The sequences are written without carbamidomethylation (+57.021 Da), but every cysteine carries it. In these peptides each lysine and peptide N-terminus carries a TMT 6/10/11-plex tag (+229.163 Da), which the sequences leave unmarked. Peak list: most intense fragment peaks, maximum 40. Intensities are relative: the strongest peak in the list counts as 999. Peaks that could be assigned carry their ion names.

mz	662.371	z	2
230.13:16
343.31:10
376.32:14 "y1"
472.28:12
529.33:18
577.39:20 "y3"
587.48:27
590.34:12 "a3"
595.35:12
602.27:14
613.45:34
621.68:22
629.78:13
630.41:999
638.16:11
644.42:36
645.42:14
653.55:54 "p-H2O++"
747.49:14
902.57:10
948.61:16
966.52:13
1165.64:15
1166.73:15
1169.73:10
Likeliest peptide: QM[Oxidation]LESNK
ID confidence: likely

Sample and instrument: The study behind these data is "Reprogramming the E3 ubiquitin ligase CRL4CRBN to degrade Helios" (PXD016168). The sample analysed here came from Homo sapiens. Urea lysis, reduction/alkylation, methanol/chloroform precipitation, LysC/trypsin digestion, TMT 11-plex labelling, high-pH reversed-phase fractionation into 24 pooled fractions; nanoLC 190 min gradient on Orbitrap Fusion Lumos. Conditions of this sample: run type: fraction series; strain: Jurkat; material: cells; health: T-cell acute lymphoblastic leukemia cell line; time: 4 hours; tmt channels: vehicle (DMSO) x3, ALV1 1 µM, ALV2 1 µM; fraction: 22. Protease: trypsin. How were the spectra acquired? On Orbitrap Fusion Lumos, using CID. Fragment tolerance: 0.5 m/z.